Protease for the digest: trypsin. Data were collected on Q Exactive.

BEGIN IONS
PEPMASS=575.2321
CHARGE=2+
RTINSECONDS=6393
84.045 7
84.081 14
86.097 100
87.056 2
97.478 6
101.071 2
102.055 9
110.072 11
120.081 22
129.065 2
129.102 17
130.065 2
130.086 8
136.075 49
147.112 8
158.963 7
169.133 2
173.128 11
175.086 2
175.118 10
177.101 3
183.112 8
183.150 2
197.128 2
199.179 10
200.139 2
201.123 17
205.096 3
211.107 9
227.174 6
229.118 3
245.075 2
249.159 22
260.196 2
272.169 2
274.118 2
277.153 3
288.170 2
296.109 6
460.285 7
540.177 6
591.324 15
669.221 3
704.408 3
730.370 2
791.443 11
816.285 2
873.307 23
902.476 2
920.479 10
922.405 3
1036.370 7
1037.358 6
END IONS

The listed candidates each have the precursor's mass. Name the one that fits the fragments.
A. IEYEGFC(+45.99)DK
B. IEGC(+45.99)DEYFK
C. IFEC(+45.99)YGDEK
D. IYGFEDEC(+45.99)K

D

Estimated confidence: 99%
Annotation: 86.097 Imm-L/I; 136.075 Imm-Y; 873.307 y7+; 249.159 a2+; 120.081 Imm-F; 129.102 y1-H2O+; 84.081 Imm-K-NH3; 102.055 Imm-E; 147.112 y1+; 130.086 y1-NH3+; 1036.370 y8+; 84.045 Imm-E-H2O; 296.109 y2+; 540.177 y4+; 205.096 int GF; 669.221 y5+; 177.101 int GF-CO; 277.153 b2+; 816.285 y6+; 245.075 int ED